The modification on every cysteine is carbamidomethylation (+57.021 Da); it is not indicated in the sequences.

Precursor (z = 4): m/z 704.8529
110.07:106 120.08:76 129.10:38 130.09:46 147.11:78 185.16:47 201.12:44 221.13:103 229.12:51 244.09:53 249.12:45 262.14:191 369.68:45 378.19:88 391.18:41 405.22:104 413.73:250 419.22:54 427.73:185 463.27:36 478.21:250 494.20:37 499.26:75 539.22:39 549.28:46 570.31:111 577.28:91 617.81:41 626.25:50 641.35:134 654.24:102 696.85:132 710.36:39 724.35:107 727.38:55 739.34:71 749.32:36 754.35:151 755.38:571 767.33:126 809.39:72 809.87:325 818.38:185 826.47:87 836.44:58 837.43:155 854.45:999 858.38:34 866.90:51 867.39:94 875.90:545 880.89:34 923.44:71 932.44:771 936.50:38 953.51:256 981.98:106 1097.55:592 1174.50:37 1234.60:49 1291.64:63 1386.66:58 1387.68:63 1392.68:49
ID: TFLHAANVVLDQDTGHPYLFVSEDK 99%
Modified residues: none
Formula: C128H190N32O40
Calculated mass: 2815.3817 Da
Precursor mass error: +0.3 ppm
Intensity explained: 86%
Bonds covered: 21 of 24
Neutral mass: 2815.382 Da
Order not shown by the fragments: T1-F2, L3-H4, P17-Y18
Peak annotations:
y1 147.11
y2 262.14
y3 391.18
y4 478.21
y5 577.28
y6 724.35
y7 837.43
y7++ 419.22
y9 1097.55
y9++ 549.28
y10 1234.60
y10++ 617.81
y11 1291.64
y12 1392.68
y12++ 696.85
y13++ 754.35
y14++ 818.38
y15++ 875.90
y16++ 932.44
y17++ 981.98
b2 249.12
b4 499.26
b5 570.31
b6 641.35
b7 755.38
b7++ 378.19
b8 854.45
b8++ 427.73
b9 953.51
y1-H2O 129.10
y1-NH3 130.09
y14-H2O++ 809.39
y14-NH3++ 809.87
y15-H2O++ 866.90
y15-NH3++ 867.39
y16-H2O++ 923.44
b7-NH3++ 369.68
b8-H2O 836.44
b9-NH3 936.50
a2 221.13
a7 727.38
int. LD-CO 201.12
int. LD 229.12
int. DQ 244.09
imm H 110.07
imm F 120.08

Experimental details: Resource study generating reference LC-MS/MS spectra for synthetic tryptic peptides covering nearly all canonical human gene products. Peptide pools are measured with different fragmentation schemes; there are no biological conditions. The sample: run type: standard. Ion dissociation was performed by HCD. Material: synthetic peptides.